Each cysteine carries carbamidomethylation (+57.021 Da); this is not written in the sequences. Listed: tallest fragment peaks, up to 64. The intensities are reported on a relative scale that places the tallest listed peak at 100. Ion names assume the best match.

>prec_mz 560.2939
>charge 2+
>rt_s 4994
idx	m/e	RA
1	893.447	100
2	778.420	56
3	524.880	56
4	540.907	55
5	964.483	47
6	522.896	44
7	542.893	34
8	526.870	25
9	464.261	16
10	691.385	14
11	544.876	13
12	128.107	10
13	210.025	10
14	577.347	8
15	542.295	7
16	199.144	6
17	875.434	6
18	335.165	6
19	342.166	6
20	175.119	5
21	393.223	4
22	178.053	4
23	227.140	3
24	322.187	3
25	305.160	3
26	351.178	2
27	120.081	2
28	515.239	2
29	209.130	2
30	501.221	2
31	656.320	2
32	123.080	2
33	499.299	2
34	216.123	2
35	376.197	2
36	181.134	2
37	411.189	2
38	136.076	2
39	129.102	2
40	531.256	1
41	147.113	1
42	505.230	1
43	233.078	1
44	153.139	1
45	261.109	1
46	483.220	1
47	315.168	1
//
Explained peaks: 175.119 is y1; 322.187 is y2; 393.223 is y3; 464.261 is y4; 577.347 is y5; 691.385 is y6; 778.420 is y7; 893.447 is y8; 964.483 is y9; 227.140 is b2; 342.166 is b3; 656.320 is b6; 305.160 is y2-NH3; 376.197 is y3-NH3; 875.434 is y8-H2O; 209.130 is b2-H2O; 411.189 is b4-H2O; 128.107 is a1; 199.144 is a2; 315.168 is internal SNI; 120.081 is F immonium
Ranked matches:
#1 (ac)-LADSNIAAFR [probable]
Modified residues: acetylation on the N-terminus; Formula: C49H78N14O16; Mass error: +1.1 ppm; Matched intensity: 52%; Cleavages seen: 9 of 9; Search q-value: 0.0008; From protein: Uncharacterized protein (CHLRE_09g405500v5, A0A2K3DF70); Neutral mass: 1118.573 Da

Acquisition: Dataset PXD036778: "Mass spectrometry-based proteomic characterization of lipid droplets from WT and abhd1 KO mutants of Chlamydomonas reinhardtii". Taxon: Chlamydomonas reinhardtii. Experimental condition: material: isolated lipid droplets; treatment: nitrogen starvation; genotype: abhd1-1 knockout. The proteins had been digested by trypsin. Note that the instrument was Q Exactive HF.